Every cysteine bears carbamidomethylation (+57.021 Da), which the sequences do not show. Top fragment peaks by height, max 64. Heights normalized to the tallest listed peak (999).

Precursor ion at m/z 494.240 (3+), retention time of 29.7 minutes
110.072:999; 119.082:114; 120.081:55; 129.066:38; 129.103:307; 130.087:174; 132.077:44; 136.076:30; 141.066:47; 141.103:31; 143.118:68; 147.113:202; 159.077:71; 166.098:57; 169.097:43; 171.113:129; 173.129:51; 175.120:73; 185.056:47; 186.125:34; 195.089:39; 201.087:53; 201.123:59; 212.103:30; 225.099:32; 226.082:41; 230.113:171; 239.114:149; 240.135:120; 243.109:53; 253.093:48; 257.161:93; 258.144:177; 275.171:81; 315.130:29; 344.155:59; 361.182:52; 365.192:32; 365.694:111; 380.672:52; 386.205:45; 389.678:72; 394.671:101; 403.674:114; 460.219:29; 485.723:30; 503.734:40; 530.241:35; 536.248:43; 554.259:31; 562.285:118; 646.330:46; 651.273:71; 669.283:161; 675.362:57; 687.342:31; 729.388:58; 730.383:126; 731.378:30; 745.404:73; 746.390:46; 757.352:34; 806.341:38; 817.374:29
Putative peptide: HTSLDDHLSAEQK
P(correct): 0.99
Alternatives: none in contention
Matched intensity: 62%
Protein match: Failed axon connections homolog (faxc-2, Q9NAG5)
Residues: 133-145
Organism: Caenorhabditis elegans
Assignments: 110.07 = imm H, 129.10 = y1-18, 130.09 = y1-17, 141.07 = SA-18 internal, 147.11 = y1, 159.08 = SA internal, 173.13 = SL-28 internal, 201.09 = AE internal, 201.12 = SL internal, 225.10 = DH-28 internal, 239.11 = b2, 253.09 = DH internal, 257.16 = y2-18, 258.14 = y2-17, 275.17 = y2, 386.21 = y3-18, 394.67 = b7-18^2+, 403.67 = b7^2+, 460.22 = b8^2+, 503.73 = b9^2+, 530.24 = b10-18^2+, 536.25 = b5-18, 554.26 = b5, 562.29 = y5, 651.27 = b6-18, 669.28 = b6, 675.36 = y6, 806.34 = b7

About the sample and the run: Organisms in this study: Caenorhabditis elegans and Homo sapiens. Proteolytic enzyme: trypsin. For these measurements the instrument was Q Exactive HF and fragmentation was done by HCD.